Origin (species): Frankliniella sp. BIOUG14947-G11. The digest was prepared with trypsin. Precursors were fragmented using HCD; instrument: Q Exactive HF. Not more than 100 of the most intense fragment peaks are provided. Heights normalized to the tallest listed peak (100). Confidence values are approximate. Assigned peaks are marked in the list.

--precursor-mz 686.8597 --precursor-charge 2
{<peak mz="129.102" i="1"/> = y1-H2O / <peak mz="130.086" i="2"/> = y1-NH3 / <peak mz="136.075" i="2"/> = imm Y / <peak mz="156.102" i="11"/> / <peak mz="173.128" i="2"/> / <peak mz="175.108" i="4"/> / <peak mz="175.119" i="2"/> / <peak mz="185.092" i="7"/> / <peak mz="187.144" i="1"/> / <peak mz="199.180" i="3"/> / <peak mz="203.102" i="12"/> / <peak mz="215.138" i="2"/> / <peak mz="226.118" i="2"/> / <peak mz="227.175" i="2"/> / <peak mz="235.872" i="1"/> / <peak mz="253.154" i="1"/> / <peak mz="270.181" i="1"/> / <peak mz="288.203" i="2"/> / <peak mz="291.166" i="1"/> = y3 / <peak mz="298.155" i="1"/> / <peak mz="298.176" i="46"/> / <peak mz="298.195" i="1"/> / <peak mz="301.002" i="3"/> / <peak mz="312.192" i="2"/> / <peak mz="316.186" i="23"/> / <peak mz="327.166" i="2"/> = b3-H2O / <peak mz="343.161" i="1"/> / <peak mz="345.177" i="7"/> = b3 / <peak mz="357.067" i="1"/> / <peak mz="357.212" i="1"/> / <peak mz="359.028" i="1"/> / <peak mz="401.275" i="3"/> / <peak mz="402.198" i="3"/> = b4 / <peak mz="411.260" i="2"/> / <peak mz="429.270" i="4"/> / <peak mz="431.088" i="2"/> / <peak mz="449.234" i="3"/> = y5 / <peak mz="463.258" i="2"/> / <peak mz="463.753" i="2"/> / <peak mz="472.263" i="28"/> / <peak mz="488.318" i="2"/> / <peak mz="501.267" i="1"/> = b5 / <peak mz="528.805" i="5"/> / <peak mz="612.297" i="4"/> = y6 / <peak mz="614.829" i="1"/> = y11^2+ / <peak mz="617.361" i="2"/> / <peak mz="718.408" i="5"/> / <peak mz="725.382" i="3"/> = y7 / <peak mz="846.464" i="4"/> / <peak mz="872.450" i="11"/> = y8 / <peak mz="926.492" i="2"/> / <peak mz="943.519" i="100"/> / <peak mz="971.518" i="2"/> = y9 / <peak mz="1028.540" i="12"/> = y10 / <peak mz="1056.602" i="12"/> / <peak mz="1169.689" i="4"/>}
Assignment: SGK(lac)GVFLYSAGSK
Reliability: 0.40
Competing matches: something else, 0.60
Neutral mass: 1371.705 Da